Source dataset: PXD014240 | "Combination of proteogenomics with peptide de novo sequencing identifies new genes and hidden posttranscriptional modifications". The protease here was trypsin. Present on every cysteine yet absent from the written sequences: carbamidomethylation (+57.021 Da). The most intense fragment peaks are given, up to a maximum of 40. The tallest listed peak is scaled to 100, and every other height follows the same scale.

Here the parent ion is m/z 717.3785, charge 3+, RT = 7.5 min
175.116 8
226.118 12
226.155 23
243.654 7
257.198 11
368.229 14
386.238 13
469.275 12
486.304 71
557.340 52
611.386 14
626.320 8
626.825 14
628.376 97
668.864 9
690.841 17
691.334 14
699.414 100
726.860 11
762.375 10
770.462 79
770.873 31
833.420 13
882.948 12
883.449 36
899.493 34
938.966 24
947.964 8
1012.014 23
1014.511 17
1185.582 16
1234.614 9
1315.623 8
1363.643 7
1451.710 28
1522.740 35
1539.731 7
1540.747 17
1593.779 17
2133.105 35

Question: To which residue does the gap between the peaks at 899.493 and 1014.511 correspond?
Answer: The residue mass of aspartate (D) is 115.027, which matches the gap of 115.018.

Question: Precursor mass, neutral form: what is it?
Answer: From (m/z − 1.00728) × 3 we get 2149.114 Da.

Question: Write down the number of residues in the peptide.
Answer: The peptide has 20 residues.

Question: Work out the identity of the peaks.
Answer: 175.116 = y1, 226.118 = int(PQ), 226.155 = int(PK), 243.654 = y4²⁺, 257.198 = b2, 368.229 = b3-H2O, 386.238 = b3, 469.275 = y4-NH3, 486.304 = y4, 557.340 = y5, 611.386 = b5, 626.320 = b11²⁺, 628.376 = y6, 690.841 = b12²⁺, 699.414 = y7, 882.948 = y17²⁺, 899.493 = y9, 938.966 = y18-NH3²⁺, 1014.511 = y10, 1185.582 = y12, 1234.614 = b11-NH3, 1363.643 = b12-NH3, 1451.710 = b13, 1522.740 = b14, 1539.731 = y15, 1593.779 = b15

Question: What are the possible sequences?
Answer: KKEPKPQEGNDEAAAAPITR
Confidence: 99%
Alternatives: none in contention